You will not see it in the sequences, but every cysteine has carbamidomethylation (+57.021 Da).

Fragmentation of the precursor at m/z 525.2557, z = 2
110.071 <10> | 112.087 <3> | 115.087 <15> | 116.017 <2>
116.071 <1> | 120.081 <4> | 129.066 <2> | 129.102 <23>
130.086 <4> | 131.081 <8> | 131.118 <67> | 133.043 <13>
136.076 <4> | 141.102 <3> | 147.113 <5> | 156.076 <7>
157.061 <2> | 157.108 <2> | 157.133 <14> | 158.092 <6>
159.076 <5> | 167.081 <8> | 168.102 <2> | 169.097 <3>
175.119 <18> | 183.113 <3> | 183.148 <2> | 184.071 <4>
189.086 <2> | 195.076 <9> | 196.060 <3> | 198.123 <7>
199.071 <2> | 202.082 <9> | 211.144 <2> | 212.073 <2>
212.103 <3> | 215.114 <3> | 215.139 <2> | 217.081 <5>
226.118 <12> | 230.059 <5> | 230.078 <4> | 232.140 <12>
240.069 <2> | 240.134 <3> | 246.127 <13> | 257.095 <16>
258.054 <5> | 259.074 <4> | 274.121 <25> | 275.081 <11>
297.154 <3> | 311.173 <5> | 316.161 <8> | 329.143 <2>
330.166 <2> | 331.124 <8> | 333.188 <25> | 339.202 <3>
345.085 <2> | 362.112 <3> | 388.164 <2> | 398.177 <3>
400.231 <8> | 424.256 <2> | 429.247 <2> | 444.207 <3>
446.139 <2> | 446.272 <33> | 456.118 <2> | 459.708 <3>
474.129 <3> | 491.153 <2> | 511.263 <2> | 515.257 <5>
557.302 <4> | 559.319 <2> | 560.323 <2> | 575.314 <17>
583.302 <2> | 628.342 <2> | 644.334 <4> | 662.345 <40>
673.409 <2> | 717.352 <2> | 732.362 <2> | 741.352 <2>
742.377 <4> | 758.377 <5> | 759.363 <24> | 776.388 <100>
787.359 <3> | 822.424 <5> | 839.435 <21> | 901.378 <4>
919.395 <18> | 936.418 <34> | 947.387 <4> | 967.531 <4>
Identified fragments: 112.087 [imm. R-NH3] | 131.081 [int TG-CO] | 133.043 [imm. C(cam)] | 157.108 [y1-H2O] | 158.092 [y1-NH3] | 159.076 [int TG] | 175.119 [y1] | 184.071 [int NS-H2O] | 189.086 [int SE-CO] | 199.071 [int SE-H2O] | 202.082 [int NS] | 215.114 [y2-NH3] | 215.139 [int IT] | 217.081 [int SE] | 232.140 [y2] | 246.127 [a2] | 274.121 [b2] | 275.081 [int CN] | 316.161 [y3-NH3] | 330.166 [int SEI] | 331.124 [int NSE] | 333.188 [y3] | 362.112 [int CNS] | 388.164 [b3] | 429.247 [y4-NH3] | 444.207 [int NSEI] | 446.272 [y4] | 459.708 [y8-H2O++] | 491.153 [int CNSE] | 557.302 [y5-H2O] | 575.314 [y5] | 644.334 [y6-H2O] | 662.345 [y6] | 758.377 [y7-H2O] | 759.363 [y7-NH3] | 776.388 [y7] | 919.395 [y8-NH3] | 936.418 [y8]
Match: LCNSEITGR
Posterior probability: 99%
Chemical formula: C41H72N14O16S
Monoisotopic mass: 1048.4971 Da
Error: -0.3 ppm
Cleavages seen: 8 of 8
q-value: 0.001

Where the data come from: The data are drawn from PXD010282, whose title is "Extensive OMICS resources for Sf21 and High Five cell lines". The study covers Spodoptera frugiperda and Trichoplusia ni. Sample conditions: strain: Sf21; material: cells; extract: tryptic peptides, high pH reversed-phase prefractionated; method: MaxQuant Andromeda peak list, HCD FTMS. Digested with trypsin. These are deconvoluted peaks, so an ion of higher charge, the precursor included, can appear at its 1+ m/z.